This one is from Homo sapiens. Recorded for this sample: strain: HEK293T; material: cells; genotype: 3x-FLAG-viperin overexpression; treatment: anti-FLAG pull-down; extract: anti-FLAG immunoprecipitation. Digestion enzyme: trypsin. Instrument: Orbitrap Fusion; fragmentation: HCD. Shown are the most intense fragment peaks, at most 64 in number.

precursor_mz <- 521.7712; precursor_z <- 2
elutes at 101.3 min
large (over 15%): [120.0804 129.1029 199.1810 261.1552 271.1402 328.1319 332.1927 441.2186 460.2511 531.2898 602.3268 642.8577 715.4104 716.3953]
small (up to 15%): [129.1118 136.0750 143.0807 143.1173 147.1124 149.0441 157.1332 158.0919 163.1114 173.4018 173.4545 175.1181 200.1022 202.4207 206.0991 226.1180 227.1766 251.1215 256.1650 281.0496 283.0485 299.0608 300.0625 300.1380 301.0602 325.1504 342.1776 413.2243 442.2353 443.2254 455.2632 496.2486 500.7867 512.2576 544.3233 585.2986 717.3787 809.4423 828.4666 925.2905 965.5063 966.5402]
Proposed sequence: C(pyrocam)ALLAAQANK - fair, 70%
Precursor neutral mass: 1041.528 Da
Assignments:
129.1029: y1-H2O
143.0807: int. AA
147.1124: y1
199.1810: int. LL-CO
200.1022: int. AQ
227.1766: int. LL
256.1650: int. LAA
261.1552: y2
271.1402: int. AAQ
300.1380: a3
328.1319: b3
332.1927: y3
342.1776: int. AAQA
413.2243: a4
441.2186: b4
443.2254: y4-NH3
460.2511: y4
512.2576: b5
531.2898: y5
585.2986: y6-NH3
602.3268: y6
715.4104: y7